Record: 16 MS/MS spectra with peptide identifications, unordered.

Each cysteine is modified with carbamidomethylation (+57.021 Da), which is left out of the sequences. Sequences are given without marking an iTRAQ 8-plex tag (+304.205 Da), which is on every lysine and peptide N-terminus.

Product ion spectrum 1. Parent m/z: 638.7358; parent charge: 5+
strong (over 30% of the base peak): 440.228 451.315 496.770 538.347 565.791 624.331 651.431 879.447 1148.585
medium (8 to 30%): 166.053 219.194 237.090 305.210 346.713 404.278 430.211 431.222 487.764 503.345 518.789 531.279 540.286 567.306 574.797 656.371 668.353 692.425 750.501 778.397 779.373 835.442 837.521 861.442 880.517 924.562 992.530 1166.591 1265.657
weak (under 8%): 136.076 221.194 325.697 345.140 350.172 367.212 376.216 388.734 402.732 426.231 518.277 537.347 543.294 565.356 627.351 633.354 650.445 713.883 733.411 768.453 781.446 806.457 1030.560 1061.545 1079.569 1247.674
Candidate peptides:
* VVM(ox)TASGSVTGADFSTFKPGFQIAM(ox) - very likely, 90%
Calculated mass: 3188.6347 Da
Matched intensity: 11%
Bonds covered: 6 of 24
Peak annotations: 779.373 [y7]; 166.053 [y1]; 237.090 [y2]; 404.278 [b1]; 305.210 [intact tag]; 503.345 [b2]; 350.172 [y3]; 733.411 [b4-H2O]

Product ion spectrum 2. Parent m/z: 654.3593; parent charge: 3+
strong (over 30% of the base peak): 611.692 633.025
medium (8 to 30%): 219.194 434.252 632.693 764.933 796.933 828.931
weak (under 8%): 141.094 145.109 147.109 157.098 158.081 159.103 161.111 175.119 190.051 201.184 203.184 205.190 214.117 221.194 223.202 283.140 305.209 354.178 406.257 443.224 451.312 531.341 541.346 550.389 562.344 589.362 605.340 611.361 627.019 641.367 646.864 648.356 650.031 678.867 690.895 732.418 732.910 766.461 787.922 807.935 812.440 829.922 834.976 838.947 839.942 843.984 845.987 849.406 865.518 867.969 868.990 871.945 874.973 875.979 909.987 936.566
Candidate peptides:
* EM(ox)VKEDLAM(ox)VR - very likely, 90%
Calculated mass: 1960.0583 Da
Matched intensity: 35%
Bonds covered: 6 of 10
Peak annotations: 633.025 [parent-CH4SO 3+]; 434.252 [b1]; 175.119 [y1]; 678.867 [b6 2+]; 605.340 [y5]; 541.346 [y5-CH4SO]; 648.356 [parent-H2O 3+]; 406.257 [a1]; 641.367 [y8 2+]; 690.895 [y9 2+]; 849.406 [y7]

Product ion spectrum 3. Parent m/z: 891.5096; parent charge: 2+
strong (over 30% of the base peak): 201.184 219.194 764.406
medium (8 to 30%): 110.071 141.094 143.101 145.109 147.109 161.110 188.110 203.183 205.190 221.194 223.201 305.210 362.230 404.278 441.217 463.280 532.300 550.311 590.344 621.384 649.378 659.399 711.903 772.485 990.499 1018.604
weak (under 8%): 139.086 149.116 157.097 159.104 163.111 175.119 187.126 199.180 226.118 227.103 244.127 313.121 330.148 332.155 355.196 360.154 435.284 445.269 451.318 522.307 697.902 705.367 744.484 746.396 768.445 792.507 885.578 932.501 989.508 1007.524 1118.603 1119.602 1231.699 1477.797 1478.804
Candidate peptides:
* GTSVDPEKLLD - near certain, 99%
Calculated mass: 1781.0032 Da
Matched intensity: 43%
Bonds covered: 8 of 10
Peak annotations: 764.406 [b5]; 1018.604 [y6]; 550.311 [b3]; 362.230 [b1]; 305.210 [intact tag]; 990.499 [b7]; 649.378 [b4]; 659.399 [internal-PEK]; 463.280 [b2]; 621.384 [a4]; 711.903 [b8 2+]; 532.300 [b3-H2O]; 772.485 [internal-PEKL]; 746.396 [b5-H2O]; 435.284 [a2]; 768.445 [b9 2+]; 792.507 [y4]; 445.269 [b2-H2O]

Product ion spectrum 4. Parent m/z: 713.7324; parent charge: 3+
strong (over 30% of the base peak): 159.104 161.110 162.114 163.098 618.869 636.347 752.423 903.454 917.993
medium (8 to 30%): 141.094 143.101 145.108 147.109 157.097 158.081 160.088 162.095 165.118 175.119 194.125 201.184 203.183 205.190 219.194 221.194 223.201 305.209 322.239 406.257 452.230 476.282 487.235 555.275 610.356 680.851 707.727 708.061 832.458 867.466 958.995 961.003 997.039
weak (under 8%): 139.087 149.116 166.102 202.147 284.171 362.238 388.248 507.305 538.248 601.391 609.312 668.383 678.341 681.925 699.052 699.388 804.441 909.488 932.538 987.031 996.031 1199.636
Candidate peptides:
* TTEPAKPQSDITSR - near certain, 99%
Calculated mass: 2138.1793 Da
Matched intensity: 32%
Bonds covered: 8 of 13
Peak annotations: 903.454 [y8]; 618.869 [b6 2+]; 752.423 [y11 2+]; 636.347 [b3]; 476.282 [y4]; 708.061 [parent-NH3 3+]; 707.727 [parent-H2O 3+]; 832.458 [b10 2+]; 867.466 [y13 2+]; 175.119 [y1]; 452.230 [y8 2+]; 406.257 [b1]; 610.356 [b6-NH3 2+]; 668.383 [y9 2+]; 678.341 [y6]; 507.305 [b2]; 804.441 [b5]

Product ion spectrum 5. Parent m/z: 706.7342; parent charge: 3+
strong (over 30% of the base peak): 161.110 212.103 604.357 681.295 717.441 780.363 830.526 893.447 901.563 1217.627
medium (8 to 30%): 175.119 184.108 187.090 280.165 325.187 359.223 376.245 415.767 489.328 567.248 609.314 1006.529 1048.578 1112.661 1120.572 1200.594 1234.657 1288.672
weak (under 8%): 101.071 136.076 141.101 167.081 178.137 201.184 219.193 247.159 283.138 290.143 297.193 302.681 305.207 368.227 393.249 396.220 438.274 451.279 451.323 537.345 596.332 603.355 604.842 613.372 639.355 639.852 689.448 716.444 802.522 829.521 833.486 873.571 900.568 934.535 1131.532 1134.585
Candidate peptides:
* AIDILAPNILVNNYDR - near certain, 99%
Calculated mass: 2117.1788 Da
Matched intensity: 75%
Bonds covered: 14 of 15
Peak annotations: 604.357 [b3]; 717.441 [b4]; 1217.627 [y10]; 901.563 [b6]; 893.447 [y7]; 780.363 [y6]; 212.103 [internal-PN]; 830.526 [b5]; 681.295 [y5]; 325.187 [internal-PNI]; 175.119 [y1]; 1120.572 [y9]; 1006.529 [y8]; 376.245 [b1]; 1288.672 [y11]; 1112.661 [b8]; 489.328 [b2]; 184.108 [internal-PN-CO]; 567.248 [y4]; 1200.594 [y10-NH3]; 609.314 [y10 2+]; 136.076 [immonium Y]; 689.448 [a4]; 290.143 [y2]; 283.138 [internal-APN]; 873.571 [a6]; 396.220 [internal-LAPN]

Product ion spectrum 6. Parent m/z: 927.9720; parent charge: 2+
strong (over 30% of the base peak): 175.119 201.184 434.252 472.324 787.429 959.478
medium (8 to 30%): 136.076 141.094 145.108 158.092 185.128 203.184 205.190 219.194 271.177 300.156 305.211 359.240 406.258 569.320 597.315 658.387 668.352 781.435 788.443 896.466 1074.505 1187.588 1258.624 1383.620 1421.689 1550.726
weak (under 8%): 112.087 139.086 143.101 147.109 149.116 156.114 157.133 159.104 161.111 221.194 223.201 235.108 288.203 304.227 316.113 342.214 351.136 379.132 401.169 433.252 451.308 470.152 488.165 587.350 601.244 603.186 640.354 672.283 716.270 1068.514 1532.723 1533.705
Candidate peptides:
* EYALDGDEADLALR - near certain, 99%
Calculated mass: 1853.9314 Da
Matched intensity: 74%
Bonds covered: 12 of 13
Peak annotations: 472.324 [y4]; 434.252 [b1]; 959.478 [y9]; 175.119 [y1]; 787.429 [y7]; 668.352 [b3]; 597.315 [b2]; 1421.689 [y13]; 658.387 [y6]; 1258.624 [y12]; 1074.505 [y10]; 271.177 [y2-NH3]; 1187.588 [y11]; 569.320 [a2]; 406.258 [a1]; 136.076 [immonium Y]; 896.466 [b5]; 1383.620 [b10]; 158.092 [y1-NH3]; 305.211 [intact tag]; 781.435 [b4]; 359.240 [y3]; 185.128 [internal-AL]; 300.156 [internal-ALD]; 587.350 [y5]; 342.214 [y3-NH3]; 288.203 [y2]; 640.354 [a3]; 157.133 [internal-AL-CO]; 1068.514 [b7]; 316.113 [internal-DEA]; 401.169 [internal-LDGD]; 112.087 [immonium R-NH3]; 235.108 [internal-YA]

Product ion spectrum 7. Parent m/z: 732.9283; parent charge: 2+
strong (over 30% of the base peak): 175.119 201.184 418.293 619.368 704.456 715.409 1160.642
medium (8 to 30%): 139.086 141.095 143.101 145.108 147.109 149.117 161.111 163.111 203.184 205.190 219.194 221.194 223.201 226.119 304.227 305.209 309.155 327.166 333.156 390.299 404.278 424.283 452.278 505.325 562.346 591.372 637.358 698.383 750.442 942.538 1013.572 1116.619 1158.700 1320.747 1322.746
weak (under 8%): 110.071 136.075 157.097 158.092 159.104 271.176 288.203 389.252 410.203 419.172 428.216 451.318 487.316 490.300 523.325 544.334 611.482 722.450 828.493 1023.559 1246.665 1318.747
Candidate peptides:
* FANLPQTTIR - near certain, 99%
Calculated mass: 1463.8403 Da
Matched intensity: 36%
Bonds covered: 8 of 9
Peak annotations: 1160.642 [b8-NH3]; 715.409 [y6]; 175.119 [y1]; 637.358 [b3]; 1013.572 [y9]; 452.278 [b1]; 698.383 [y6-NH3]; 942.538 [y8]; 750.442 [b4]; 327.166 [internal-PQT]; 424.283 [a1]; 309.155 [internal-PQT-H2O]; 828.493 [y7]; 271.176 [y2-NH3]; 490.300 [y4]; 288.203 [y2]; 428.216 [internal-PQTT]; 158.092 [y1-NH3]; 523.325 [b2]; 389.252 [y3]; 722.450 [a4]

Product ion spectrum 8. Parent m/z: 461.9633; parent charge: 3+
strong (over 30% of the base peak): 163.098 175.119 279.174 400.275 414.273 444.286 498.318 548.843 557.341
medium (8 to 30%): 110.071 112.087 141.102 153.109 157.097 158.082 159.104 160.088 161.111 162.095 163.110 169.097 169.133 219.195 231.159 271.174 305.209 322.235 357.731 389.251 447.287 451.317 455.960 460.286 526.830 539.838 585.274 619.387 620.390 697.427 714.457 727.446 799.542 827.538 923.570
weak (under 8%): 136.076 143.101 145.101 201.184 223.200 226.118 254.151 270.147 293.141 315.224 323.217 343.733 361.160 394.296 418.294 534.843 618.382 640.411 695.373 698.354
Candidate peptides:
* RPVGIPATLR - near certain, 99%
Calculated mass: 1382.8665 Da
Matched intensity: 56%
Bonds covered: 8 of 9
Peak annotations: 557.341 [y5]; 175.119 [y1]; 414.273 [b5 2+]; 498.318 [b7 2+]; 279.174 [y5 2+]; 548.843 [b8 2+]; 231.159 [b1 2+]; 923.570 [y9]; 827.538 [b5]; 697.427 [b4-NH3]; 539.838 [b8-H2O 2+]; 727.446 [y7]; 157.097 [internal-VG]; 357.731 [b4 2+]; 714.457 [b4]; 799.542 [a5]; 271.174 [y2-NH3]; 460.286 [y4]; 455.960 [parent-H2O 3+]; 141.102 [internal-PA-CO]; 112.087 [immonium R-NH3]; 169.097 [internal-PA]; 389.251 [y3]; 270.147 [internal-PAT]; 254.151 [internal-PVG]; 640.411 [b3-NH3]

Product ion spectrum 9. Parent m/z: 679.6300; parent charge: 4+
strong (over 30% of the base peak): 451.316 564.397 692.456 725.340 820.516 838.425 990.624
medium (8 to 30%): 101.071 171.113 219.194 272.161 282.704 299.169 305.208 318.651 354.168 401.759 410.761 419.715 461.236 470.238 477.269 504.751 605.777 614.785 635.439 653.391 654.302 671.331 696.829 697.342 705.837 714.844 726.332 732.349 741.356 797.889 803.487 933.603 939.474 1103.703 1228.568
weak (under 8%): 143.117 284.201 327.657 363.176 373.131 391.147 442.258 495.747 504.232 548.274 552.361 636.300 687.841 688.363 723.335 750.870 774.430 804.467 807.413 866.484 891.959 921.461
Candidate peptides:
* M(ox)DSALTSSDISALIGLQGALK - near certain, 99%
Calculated mass: 2714.4986 Da
Matched intensity: 62%
Bonds covered: 13 of 20
Peak annotations: 692.456 [y4]; 451.316 [y1]; 725.340 [b4]; 838.425 [b5]; 564.397 [y2]; 990.624 [y7]; 820.516 [y5]; 1228.568 [b9]; 635.439 [y3]; 939.474 [b6]; 803.487 [y5-NH3]; 1103.703 [y8]; 282.704 [y2 2+]; 410.761 [y5 2+]; 272.161 [internal-SAL]; 697.342 [a4]; 171.113 [internal-IG]; 933.603 [y6]; 654.302 [b3]; 101.071 [immonium Q]; 299.169 [internal-GLQ]; 143.117 [internal-IG-CO]; 391.147 [internal-TSSD]; 921.461 [b6-H2O]; 636.300 [b3-H2O]; 774.430 [b5-CH4SO]; 552.361 [y8 2+]

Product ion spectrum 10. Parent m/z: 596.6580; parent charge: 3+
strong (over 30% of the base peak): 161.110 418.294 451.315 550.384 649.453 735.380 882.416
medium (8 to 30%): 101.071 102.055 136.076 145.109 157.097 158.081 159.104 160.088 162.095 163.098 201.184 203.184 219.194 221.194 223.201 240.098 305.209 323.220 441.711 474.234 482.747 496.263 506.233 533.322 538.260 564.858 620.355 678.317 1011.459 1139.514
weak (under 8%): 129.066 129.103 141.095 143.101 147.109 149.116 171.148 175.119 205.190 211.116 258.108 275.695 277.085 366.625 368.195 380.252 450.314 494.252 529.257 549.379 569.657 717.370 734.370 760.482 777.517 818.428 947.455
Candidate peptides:
* LDSDM(ox)EQVVK - near certain, 99%
Calculated mass: 1786.9596 Da
Matched intensity: 51%
Bonds covered: 9 of 9
Peak annotations: 550.384 [y2]; 451.315 [y1]; 735.380 [b4]; 882.416 [b5]; 418.294 [b1]; 649.453 [y3]; 533.322 [b2]; 1011.459 [b6]; 1139.514 [b7]; 305.209 [intact tag]; 102.055 [immonium E]; 101.071 [immonium Q]; 620.355 [b3]; 240.098 [internal-EQ-H2O]; 277.085 [internal-M(ox)E]; 275.695 [y2 2+]; 258.108 [internal-EQ]; 760.482 [y4-NH3]; 777.517 [y4]; 717.370 [b4-H2O]; 947.455 [b6-CH4SO]

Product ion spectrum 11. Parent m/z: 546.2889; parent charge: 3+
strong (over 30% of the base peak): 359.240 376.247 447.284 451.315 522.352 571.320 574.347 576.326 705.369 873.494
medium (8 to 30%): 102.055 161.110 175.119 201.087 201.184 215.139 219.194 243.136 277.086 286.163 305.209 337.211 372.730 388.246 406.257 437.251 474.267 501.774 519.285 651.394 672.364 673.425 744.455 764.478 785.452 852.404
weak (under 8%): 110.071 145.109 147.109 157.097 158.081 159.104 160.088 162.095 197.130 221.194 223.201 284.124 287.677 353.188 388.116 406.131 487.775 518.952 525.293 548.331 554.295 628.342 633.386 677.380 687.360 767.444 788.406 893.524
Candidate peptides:
* AAEEM(ox)LTPDALR - near certain, 99%
Calculated mass: 1635.8445 Da
Matched intensity: 51%
Bonds covered: 10 of 11
Peak annotations: 571.320 [y5]; 705.369 [b4]; 576.326 [b3]; 376.247 [b1]; 447.284 [b2]; 359.240 [y3]; 672.364 [y6]; 852.404 [b5]; 102.055 [immonium E]; 785.452 [y7]; 175.119 [y1]; 286.163 [y5 2+]; 201.087 [internal-AE]; 474.267 [y4]; 305.209 [intact tag]; 215.139 [internal-LT]; 277.086 [internal-EM(ox)]; 788.406 [b5-CH4SO]; 767.444 [y7-H2O]; 284.124 [internal-PDA]; 554.295 [y5-NH3]; 548.331 [a3]; 677.380 [a4]; 687.360 [b4-H2O]; 197.130 [internal-LT-H2O]

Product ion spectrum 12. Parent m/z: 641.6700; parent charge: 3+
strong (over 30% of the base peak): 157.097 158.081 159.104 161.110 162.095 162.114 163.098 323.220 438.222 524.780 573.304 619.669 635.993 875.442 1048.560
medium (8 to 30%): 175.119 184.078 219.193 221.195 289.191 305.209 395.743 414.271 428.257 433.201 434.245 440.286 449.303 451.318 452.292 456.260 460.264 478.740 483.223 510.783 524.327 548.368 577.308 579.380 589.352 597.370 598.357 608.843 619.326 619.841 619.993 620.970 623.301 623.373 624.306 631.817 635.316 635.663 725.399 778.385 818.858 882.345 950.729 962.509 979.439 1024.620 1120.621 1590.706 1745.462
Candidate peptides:
* RSLEEEPPNQYTR - very likely, 90%
Calculated mass: 1921.9801 Da
Matched intensity: 28%
Bonds covered: 5 of 12
Peak annotations: 524.780 [b6 2+]; 438.222 [y7 2+]; 875.442 [y7]; 573.304 [b7 2+]; 635.993 [parent-NH3 3+]; 1048.560 [b6]; 635.663 [parent-H2O 3+]; 460.264 [b5 2+]; 175.119 [y1]; 778.385 [y6]; 395.743 [b4 2+]

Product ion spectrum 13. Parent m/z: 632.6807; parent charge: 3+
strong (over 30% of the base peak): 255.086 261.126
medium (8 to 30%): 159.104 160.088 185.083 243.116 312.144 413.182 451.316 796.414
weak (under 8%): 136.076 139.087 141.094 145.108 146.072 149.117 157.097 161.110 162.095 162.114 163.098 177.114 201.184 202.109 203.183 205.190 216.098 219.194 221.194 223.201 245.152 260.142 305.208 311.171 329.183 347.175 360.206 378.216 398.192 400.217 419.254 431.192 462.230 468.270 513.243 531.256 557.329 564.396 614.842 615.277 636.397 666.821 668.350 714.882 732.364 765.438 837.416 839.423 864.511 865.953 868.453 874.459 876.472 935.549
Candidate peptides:
* YAEDRYTEIK - very likely, 90%
Calculated mass: 1895.0250 Da
Matched intensity: 6%
Bonds covered: 5 of 9
Peak annotations: 451.316 [y1]; 614.842 [y7 2+]; 557.329 [y6 2+]; 714.882 [y9 2+]; 666.821 [b8 2+]; 564.396 [y2]; 136.076 [immonium Y]; 668.350 [b3]; 468.270 [b1]

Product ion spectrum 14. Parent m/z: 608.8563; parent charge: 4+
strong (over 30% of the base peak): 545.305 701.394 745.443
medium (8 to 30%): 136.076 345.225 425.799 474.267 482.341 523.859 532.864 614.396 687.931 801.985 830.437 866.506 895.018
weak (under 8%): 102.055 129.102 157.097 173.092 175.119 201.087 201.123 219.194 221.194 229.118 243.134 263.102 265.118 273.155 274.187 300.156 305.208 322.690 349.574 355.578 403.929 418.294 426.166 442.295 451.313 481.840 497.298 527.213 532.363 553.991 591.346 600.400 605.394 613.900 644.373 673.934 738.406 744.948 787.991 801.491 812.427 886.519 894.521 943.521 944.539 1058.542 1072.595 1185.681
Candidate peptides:
* IKLTYFDIEGVAEAVR - near certain, 99%
Calculated mass: 2431.3936 Da
Matched intensity: 88%
Bonds covered: 15 of 15
Peak annotations: 745.443 [b7 2+]; 545.305 [y5]; 701.394 [y7]; 830.437 [y8]; 895.018 [b10 2+]; 801.985 [b8 2+]; 614.396 [b5 2+]; 474.267 [y4]; 532.864 [b4 2+]; 482.341 [b3 2+]; 425.799 [b2 2+]; 345.225 [y3]; 523.859 [b4-H2O 2+]; 687.931 [b6 2+]; 866.506 [b9 2+]; 136.076 [immonium Y]; 102.055 [immonium E]; 644.373 [y6]; 129.102 [internal-GV-CO]; 175.119 [y1]; 418.294 [b1]; 426.166 [internal-YFD]; 812.427 [y8-H2O]; 201.123 [internal-DI-CO]; 605.394 [b5-H2O 2+]; 263.102 [internal-FD]; 943.521 [y9]; 527.213 [internal-TYFD]; 157.097 [internal-GV]; 274.187 [y2]; 944.539 [b11 2+]; 201.087 [internal-AE]; 273.155 [y5 2+]; 1058.542 [y10]; 229.118 [internal-DI]; 243.134 [internal-IE]; 173.092 [internal-AE-CO]; 886.519 [b10-NH3 2+]; 322.690 [y6 2+]; 265.118 [internal-TY]; 300.156 [internal-IEG]

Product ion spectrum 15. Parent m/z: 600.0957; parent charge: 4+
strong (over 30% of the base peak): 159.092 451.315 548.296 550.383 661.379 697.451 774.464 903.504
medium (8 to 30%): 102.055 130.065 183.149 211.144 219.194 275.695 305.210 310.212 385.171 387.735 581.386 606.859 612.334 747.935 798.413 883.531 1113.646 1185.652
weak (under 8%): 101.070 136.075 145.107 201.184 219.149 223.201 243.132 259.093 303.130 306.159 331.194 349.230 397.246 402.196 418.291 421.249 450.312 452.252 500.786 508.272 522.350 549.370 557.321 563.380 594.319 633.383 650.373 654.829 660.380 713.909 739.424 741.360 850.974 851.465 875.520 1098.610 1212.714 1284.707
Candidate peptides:
* GGEIIEPLVSSQWFVK - near certain, 99%
Calculated mass: 2396.3565 Da
Matched intensity: 77%
Bonds covered: 11 of 15
Peak annotations: 451.315 [y1]; 661.379 [b4]; 550.383 [y2]; 903.504 [b6]; 548.296 [b3]; 159.092 [immonium W]; 774.464 [b5]; 697.451 [y3]; 747.935 [y10 2+]; 211.144 [internal-PL]; 883.531 [y4]; 183.149 [internal-PL-CO]; 1185.652 [y7]; 102.055 [immonium E]; 310.212 [internal-PLV]; 612.334 [internal-PLVSSQ]; 1113.646 [b8]; 275.695 [y2 2+]; 305.210 [intact tag]; 633.383 [a4]; 243.132 [internal-EI]; 1212.714 [b9]; 349.230 [y3 2+]; 397.246 [internal-PLVS]; 1284.707 [y8]; 101.070 [immonium Q]; 303.130 [internal-SSQ]; 739.424 [y10-NH3 2+]; 402.196 [internal-VSSQ]; 1098.610 [y6]

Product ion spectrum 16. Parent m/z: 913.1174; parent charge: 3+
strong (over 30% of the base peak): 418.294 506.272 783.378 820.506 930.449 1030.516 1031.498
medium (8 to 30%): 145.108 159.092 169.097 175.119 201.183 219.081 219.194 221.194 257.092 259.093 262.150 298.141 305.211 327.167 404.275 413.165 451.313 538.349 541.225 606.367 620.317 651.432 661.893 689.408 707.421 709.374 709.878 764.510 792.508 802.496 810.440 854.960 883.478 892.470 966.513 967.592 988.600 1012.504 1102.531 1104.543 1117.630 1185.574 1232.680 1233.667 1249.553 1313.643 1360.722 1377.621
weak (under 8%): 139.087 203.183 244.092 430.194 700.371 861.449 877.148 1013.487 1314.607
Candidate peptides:
* LSTTLPAEDQGAM(ox)ATFYNPFSR - near certain, 99%
Calculated mass: 2736.3372 Da
Matched intensity: 58%
Bonds covered: 17 of 21
Peak annotations: 820.506 [b5]; 1031.498 [y8]; 506.272 [y4]; 418.294 [b1]; 930.449 [y7]; 783.378 [y6]; 1102.531 [y9]; 707.421 [b4]; 620.317 [y5]; 802.496 [b5-H2O]; 305.211 [intact tag]; 413.165 [internal-PAED]; 1117.630 [b8]; 175.119 [y1]; 988.600 [b7]; 298.141 [internal-PAE]; 689.408 [b4-H2O]; 792.508 [a5]; 541.225 [internal-PAEDQ]; 1185.574 [y10-CH4SO]; 1232.680 [b9]; 1249.553 [y10]; 219.081 [internal-AM(ox)]; 1360.722 [b10]; 169.097 [internal-PA]; 262.150 [y2]; 1377.621 [y12]; 606.367 [b3]; 1013.487 [y8-H2O]; 244.092 [internal-DQ]

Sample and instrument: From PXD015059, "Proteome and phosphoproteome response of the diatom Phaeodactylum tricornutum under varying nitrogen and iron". The origin of the sample is Phaeodactylum tricornutum. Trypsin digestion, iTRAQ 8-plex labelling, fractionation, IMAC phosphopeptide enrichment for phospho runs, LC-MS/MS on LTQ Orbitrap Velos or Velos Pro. Protease: trypsin. Mass spectrometer used: LTQ Orbitrap Velos.